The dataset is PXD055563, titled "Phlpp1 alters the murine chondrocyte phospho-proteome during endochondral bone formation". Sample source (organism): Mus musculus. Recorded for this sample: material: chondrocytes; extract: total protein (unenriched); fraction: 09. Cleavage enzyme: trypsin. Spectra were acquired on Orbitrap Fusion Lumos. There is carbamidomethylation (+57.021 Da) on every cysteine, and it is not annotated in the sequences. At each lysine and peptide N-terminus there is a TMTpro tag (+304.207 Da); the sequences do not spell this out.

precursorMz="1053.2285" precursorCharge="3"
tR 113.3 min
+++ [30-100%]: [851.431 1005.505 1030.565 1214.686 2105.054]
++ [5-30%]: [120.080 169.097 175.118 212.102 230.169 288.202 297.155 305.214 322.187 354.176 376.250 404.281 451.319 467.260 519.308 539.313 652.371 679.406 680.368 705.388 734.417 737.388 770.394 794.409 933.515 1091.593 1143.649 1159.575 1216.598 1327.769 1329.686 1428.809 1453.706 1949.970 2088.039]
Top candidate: GGGGFGGGPGPGGLQSGQTIALPAQGLIEFR
Confidence: 99%
Modified residues: only the fixed ones; Calculated monoisotopic mass: 3156.6641 Da; Matched intensity: 69%; Precursor neutral mass: 3156.664 Da
Identified fragments:
* 175.118 = y1
* 322.187 = y2
* 734.417 = y6
* 933.515 = y8
* 467.260 = y8++
* 1030.565 = y9
* 1143.649 = y10
* 1214.686 = y11
* 1327.769 = y12
* 1428.809 = y13
* 680.368 = b5
* 737.388 = b6
* 794.409 = b7
* 851.431 = b8
* 1005.505 = b10
* 1159.575 = b12
* 1216.598 = b13
* 1329.686 = b14
* 652.371 = a5
* 169.097 = PA internal
* 212.102 = GGP internal
* 297.155 = PAQ internal
* 354.176 = PAQG internal
* 120.080 = imm F
* 305.214 = intact tag